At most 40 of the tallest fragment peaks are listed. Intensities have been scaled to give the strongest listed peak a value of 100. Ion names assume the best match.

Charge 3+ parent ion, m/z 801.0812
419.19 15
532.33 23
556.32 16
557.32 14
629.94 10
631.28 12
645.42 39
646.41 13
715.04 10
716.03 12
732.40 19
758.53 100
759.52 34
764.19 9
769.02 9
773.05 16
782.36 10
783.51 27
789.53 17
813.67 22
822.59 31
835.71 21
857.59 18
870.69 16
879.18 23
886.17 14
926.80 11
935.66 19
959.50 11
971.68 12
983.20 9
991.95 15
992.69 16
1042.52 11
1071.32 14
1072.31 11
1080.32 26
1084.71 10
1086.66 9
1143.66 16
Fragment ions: 419.19 -> y4, 532.33 -> y5 +I, 645.42 -> y6 +I, 758.53 -> y7 +I, 857.59 -> y8 +V, 971.68 -> y9 +N, 1086.66 -> y10 +D, 1143.66 -> y11 +G, 835.71 -> y16++, 886.17 -> y17++ +T, 1080.32 -> y20++ +PQY, 631.28 -> b5, 732.40 -> b6 +T, 1042.52 -> b9 +PNV, 629.94 -> b11++ +DT, 716.03 -> b13++ +GD, 773.05 -> b14++ +N, 822.59 -> b15++ +V, 879.18 -> b16++ +I, 935.66 -> b17++ +I, 991.95 -> b18++ +I, 1084.71 -> b20++ +NA, 983.20 -> b18-H2O++, 646.41 -> y6 isotope, 759.52 -> y7 isotope
Peptide candidates:
- NKPQYTPNVDTGDNVIIINASK [99%]
PTMs: none; Calculated mass: 2400.2285 Da; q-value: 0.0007

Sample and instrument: Proteins were subjected to digestion with trypsin. Fragment spectra were generated by CID and measured on LTQ Orbitrap Velos. The fragment scans are low resolution (about ±0.5 m/z).